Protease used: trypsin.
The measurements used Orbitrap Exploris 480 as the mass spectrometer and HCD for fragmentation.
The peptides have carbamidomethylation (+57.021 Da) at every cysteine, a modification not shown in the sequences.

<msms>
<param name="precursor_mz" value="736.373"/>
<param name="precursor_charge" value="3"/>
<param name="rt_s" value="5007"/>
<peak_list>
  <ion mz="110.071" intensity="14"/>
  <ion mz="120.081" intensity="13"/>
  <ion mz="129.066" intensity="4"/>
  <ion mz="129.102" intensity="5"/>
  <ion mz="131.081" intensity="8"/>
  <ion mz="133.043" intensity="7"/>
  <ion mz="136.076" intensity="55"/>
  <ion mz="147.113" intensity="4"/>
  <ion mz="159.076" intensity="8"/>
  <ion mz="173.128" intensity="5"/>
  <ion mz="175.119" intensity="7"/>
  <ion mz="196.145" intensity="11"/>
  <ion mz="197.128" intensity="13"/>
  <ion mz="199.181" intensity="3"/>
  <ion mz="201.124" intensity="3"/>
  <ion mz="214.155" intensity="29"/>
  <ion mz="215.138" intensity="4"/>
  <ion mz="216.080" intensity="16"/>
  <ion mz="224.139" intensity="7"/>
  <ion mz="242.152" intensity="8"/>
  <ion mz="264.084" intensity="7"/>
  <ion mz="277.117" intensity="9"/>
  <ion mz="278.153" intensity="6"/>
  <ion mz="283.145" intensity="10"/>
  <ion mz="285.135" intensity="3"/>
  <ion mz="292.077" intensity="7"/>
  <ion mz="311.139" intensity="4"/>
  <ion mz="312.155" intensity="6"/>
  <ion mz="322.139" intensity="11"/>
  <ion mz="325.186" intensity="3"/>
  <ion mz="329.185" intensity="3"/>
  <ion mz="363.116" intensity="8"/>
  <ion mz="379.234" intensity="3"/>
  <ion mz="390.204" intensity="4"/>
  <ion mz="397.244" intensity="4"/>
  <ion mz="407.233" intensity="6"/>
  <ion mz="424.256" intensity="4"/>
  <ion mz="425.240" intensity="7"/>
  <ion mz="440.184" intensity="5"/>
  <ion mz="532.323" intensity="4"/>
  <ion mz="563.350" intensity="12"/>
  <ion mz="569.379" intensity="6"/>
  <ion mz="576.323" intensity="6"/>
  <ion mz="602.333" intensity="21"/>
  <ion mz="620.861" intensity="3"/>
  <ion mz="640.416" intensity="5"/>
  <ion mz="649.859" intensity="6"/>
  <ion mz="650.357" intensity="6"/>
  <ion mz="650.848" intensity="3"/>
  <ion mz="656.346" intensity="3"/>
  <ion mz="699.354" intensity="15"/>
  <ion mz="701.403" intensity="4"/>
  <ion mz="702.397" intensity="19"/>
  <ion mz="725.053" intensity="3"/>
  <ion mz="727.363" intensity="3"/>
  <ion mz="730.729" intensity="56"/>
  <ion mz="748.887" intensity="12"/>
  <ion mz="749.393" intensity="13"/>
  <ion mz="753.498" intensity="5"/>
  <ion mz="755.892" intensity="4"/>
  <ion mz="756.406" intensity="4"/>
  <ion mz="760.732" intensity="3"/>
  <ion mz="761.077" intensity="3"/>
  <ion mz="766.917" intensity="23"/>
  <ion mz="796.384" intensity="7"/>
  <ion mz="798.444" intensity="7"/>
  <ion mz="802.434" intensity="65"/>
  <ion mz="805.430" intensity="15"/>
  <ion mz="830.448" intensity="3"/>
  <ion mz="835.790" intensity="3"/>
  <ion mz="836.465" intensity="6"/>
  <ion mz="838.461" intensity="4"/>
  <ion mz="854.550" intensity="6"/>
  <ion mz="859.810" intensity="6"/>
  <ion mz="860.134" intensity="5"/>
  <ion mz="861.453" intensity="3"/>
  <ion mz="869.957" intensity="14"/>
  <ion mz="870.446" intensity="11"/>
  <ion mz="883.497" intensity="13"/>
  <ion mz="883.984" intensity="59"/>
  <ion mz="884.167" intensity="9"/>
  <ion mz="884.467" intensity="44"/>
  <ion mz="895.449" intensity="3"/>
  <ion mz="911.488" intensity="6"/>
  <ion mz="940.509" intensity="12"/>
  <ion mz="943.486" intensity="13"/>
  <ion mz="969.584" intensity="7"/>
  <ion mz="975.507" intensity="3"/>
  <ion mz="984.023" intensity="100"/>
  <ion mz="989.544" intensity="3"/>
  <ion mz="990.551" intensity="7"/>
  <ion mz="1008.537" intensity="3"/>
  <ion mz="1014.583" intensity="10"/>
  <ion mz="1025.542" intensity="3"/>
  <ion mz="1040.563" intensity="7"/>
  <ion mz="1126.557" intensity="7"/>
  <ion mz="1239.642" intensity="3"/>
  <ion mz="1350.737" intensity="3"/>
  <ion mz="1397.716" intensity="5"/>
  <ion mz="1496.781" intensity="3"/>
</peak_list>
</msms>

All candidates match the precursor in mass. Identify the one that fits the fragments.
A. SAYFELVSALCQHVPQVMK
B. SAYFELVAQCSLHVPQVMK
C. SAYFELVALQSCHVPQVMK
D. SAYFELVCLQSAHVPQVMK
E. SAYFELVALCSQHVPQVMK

It is A, SAYFELVSALCQHVPQVMK. How many b and y ions match? 16 for A, 14 for B, 14 for C, 14 for D and 14 for E.

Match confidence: 99%
Interpreted peaks: 147.113 is y1, 278.153 is y2, 602.333 is y5, 701.403 is y6, 838.461 is y7, 1126.557 is y9, 1239.642 is y10, 1397.716 is y12, 699.354 is y12(2+), 1496.781 is y13, 748.887 is y13(2+), 805.430 is y14(2+), 869.957 is y15(2+), 943.486 is y16(2+), 159.076 is b2, 322.139 is b3, 129.102 is y1-18, 131.081 is a2, 325.186 is internal VPQ, 390.204 is internal FEL, 424.256 is internal VPQV, 440.184 is internal YFE, 110.071 is immonium H, 120.081 is immonium F, 133.043 is immonium C(cam), 136.076 is immonium Y, 749.393 is y13(2+) M+1